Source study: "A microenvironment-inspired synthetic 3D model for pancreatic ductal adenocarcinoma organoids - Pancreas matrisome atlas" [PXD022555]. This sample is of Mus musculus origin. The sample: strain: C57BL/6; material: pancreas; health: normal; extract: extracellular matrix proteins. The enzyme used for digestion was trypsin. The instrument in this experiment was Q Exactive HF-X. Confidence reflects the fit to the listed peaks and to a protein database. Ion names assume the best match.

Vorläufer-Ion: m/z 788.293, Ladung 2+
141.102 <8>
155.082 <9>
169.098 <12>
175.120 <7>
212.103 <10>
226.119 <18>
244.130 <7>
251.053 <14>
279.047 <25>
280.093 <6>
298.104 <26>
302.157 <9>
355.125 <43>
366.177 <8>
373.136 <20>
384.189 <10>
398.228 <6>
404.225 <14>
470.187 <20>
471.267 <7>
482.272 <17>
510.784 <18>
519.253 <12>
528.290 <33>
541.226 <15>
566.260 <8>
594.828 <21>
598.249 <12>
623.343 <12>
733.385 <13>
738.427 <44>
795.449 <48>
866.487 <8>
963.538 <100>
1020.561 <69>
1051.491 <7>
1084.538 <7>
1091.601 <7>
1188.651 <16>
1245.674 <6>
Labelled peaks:
ion	m/z
y1	175.12
a2	251.05
b2	279.05
y4	404.23
y5	519.25
y11-NH3^2	566.26
y7	733.39
y10	1051.49
y11-CH4SO	1084.54
Candidate sequences: {"C[Methylthio]EC[Methylthio]PNGM[Oxidation]TLDATGR": "90%"}
PTMs: methylthio (MMTS) blocking on C1, methylthio (MMTS) blocking on C3 and oxidation on M7 | Calculated mass: 1574.5656 Da | Explained intensity: 14% | Cleavages seen: 6 of 13 | Species: Mus musculus | Order taken from the database: C1-E2, C3-P4, N5-M7, T8-L9, A11-G13